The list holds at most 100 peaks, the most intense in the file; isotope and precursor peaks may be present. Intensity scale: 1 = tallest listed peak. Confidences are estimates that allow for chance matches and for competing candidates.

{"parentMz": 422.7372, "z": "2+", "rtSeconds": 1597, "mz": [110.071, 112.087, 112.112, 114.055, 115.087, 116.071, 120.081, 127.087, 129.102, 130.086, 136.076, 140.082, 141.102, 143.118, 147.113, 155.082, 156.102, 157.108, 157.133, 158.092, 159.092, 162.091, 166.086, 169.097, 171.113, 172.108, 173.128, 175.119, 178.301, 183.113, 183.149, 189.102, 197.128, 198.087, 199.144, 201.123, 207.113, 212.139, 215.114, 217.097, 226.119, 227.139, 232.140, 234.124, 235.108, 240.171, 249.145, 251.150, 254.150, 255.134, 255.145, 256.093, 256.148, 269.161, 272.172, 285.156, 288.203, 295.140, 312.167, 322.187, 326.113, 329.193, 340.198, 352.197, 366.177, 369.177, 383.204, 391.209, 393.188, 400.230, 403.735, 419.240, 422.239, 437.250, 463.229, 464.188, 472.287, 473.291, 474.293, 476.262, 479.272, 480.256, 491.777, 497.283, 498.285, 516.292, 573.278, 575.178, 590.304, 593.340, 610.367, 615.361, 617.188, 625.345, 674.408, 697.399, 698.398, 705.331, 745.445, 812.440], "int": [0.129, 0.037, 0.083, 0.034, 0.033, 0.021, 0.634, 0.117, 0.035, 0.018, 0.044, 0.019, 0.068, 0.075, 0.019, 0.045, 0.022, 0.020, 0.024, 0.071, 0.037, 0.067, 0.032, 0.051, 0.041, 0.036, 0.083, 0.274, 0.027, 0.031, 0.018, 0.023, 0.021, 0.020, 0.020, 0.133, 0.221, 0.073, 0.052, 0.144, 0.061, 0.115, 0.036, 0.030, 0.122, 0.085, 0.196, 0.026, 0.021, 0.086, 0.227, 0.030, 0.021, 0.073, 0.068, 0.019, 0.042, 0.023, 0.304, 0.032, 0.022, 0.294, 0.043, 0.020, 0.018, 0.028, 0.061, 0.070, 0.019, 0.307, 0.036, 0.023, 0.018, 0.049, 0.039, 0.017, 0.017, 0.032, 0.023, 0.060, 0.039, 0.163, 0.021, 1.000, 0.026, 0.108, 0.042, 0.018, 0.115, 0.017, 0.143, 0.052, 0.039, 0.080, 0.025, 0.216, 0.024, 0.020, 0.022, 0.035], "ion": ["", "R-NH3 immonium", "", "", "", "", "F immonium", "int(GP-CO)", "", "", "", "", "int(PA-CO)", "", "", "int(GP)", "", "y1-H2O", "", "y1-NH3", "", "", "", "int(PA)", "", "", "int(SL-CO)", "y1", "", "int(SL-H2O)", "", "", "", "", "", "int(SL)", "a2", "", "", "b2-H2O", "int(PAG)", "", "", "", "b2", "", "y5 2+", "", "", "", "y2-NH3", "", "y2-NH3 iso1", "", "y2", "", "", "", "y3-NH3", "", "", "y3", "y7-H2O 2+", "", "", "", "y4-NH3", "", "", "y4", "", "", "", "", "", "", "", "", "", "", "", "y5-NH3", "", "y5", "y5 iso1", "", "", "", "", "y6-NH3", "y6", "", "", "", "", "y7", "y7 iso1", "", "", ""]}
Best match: FSLPAGPR
Chance of being right: 99%
Not ruled out: -
Share of listed intensity explained: 65%
Bond coverage: 7 of 7
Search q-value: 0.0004
Protein match: Adenosylhomocysteinase (O3P69_002437, A0AAW0UNQ7)
Protein's organism: Scylla paramamosain
Measured neutral mass: 843.460 Da
Order taken from the database: none

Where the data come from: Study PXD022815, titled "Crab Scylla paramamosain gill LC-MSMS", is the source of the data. Origin (species): Scylla paramamosain. Digestion was done with trypsin. Instrument: Orbitrap Fusion Lumos (fragmentation by HCD).